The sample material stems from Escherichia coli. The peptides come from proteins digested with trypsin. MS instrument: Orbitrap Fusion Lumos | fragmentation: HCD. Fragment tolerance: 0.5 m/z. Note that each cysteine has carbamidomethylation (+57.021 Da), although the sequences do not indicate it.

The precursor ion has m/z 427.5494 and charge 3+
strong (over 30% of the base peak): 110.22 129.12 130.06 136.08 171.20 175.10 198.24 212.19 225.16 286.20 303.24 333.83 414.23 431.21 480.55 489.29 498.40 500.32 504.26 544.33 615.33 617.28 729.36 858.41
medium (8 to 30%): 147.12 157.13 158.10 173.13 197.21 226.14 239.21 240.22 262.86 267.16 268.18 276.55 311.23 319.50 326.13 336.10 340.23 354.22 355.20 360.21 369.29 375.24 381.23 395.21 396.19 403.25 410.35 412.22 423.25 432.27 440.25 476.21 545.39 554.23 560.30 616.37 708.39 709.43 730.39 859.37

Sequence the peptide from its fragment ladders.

For precursor m/z 427.5494 and charge 3+: neutral mass 1279.626 Da.

y ions in order from the C-terminus, measured from water plus a proton (19.018):
y1 175.10: +156.08 = R
y2 303.24: +128.14 = K/Q
y3 431.21: +127.97 = K/Q
y4 544.33: +113.12 = L/I
y5 615.33: +71.00 = A
y6 729.36: +114.03 = N
y7 858.41: +129.05 = E
Remaining mass between the last y ion and MH+: 422.22 = unidentified residues

We read the b series from the N-terminus, starting from a proton (1.007):
b(n) 286.20: +285.19 = a mass that would fit E + R, or V + W
b(n) 423.25: +137.05 = H

That gives <gap 285.19>HENAL(K/Q)(K/Q)R; these steps do not settle the rest. L is written for L/I.

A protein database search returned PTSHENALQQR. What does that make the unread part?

PTS weighs 285.132, for the gap of 285.19.
The peptide's calculated mass is 1279.627 Da.

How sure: confident, 99%
Marked peaks: 175.10 y1, 303.24 y2, 431.21 y3, 544.33 y4, 615.33 y5, 729.36 y6, 858.41 y7, 498.40 y8++, 286.20 b3, 423.25 b4, 212.19 b4++, 276.55 b5++, 333.83 b6++, 369.29 b7++, 554.23 b10++, 157.13 y1-H2O, 360.21 b7-H2O++, 395.21 a4 or y10+++, 110.22 imm(H), 432.27 y3 isotope, 545.39 y4 isotope, 616.37 y5 isotope, 730.39 y6 isotope, 859.37 y7 isotope